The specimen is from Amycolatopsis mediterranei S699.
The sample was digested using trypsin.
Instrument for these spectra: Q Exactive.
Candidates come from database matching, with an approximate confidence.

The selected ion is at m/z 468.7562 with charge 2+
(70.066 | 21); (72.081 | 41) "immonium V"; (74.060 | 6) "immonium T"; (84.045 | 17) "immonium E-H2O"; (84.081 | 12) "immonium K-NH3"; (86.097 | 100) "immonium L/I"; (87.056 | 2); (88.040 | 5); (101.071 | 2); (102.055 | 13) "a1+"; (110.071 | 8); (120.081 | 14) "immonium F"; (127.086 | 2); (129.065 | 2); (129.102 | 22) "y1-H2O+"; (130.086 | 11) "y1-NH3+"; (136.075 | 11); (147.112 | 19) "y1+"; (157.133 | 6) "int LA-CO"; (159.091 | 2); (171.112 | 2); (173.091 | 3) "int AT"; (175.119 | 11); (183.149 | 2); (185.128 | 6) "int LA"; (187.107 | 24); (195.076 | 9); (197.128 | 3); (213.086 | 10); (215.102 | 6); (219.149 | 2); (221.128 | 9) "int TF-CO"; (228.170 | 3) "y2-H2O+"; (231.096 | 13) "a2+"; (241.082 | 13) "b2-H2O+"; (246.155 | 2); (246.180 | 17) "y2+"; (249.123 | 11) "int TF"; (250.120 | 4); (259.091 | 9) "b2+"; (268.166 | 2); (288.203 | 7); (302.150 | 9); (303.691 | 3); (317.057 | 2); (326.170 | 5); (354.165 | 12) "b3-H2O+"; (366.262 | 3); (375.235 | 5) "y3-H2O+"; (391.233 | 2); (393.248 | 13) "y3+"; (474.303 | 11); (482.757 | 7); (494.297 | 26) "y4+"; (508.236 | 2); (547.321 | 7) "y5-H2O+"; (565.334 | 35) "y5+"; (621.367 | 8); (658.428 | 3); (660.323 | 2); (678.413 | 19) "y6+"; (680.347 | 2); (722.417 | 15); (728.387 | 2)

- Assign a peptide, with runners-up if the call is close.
  EELATFVK
Match confidence: secure, 99%

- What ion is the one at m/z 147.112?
  m/z 147.112 is due to y1+, that is, the last residue (K), charge 1+.

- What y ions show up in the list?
  y1, y2, y3, y4, y5 and y6.

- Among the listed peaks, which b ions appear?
  b2.